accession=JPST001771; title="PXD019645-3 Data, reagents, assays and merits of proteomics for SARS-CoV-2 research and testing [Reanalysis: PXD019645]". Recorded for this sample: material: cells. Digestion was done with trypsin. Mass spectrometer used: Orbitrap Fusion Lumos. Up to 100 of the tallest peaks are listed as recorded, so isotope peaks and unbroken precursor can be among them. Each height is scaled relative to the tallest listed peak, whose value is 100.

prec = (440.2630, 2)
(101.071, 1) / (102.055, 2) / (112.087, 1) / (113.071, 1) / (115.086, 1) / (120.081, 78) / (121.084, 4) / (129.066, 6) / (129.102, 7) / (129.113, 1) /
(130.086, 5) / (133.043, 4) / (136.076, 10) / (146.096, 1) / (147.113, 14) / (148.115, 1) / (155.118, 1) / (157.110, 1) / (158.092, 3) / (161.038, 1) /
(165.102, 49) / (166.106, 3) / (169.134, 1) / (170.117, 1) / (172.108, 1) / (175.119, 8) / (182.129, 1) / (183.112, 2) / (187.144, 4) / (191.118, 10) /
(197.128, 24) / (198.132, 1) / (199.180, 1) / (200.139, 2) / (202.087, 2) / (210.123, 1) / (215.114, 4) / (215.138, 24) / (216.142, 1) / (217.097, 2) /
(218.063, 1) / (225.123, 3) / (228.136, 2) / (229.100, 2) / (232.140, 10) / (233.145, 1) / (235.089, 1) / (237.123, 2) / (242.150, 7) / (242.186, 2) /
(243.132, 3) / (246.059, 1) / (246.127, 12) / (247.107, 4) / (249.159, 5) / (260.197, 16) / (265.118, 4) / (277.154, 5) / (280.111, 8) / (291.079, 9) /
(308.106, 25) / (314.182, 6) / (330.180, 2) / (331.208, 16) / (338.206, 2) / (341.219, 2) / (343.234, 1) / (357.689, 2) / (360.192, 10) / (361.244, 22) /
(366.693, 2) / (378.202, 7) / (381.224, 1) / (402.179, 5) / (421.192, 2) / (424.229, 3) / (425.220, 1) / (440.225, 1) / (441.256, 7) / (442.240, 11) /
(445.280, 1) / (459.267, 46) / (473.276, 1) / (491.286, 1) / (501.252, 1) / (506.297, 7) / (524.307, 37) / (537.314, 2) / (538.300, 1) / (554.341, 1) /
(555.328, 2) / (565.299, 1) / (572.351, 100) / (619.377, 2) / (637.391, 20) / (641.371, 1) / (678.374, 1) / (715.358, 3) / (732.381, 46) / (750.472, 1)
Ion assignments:
102.06 → a(1)
129.10 → y(1)-H2O
130.09 → y(1)-NH3
136.08 → imm Y
147.11 → y(1)
148.12 → y(1) iso1
215.14 → a(2)
216.14 → a(2) iso1
225.12 → b(2)-H2O
242.19 → y(2)-H2O
243.13 → b(2)
260.20 → y(2)
338.21 → b(3)-H2O
343.23 → y(3)-H2O
360.19 → IYT-H2O internal
361.24 → y(3)
378.20 → IYT internal
491.29 → IIYT internal
506.30 → y(4)-H2O
524.31 → y(4)
619.38 → y(5)-H2O
637.39 → y(5)
750.47 → y(6)
Plausible peptides:
1. EIIYTLK (fair)
2. EILYTLK (speculative)
The I/L forms fit the peaks equally well.
Observed mass: 878.511 Da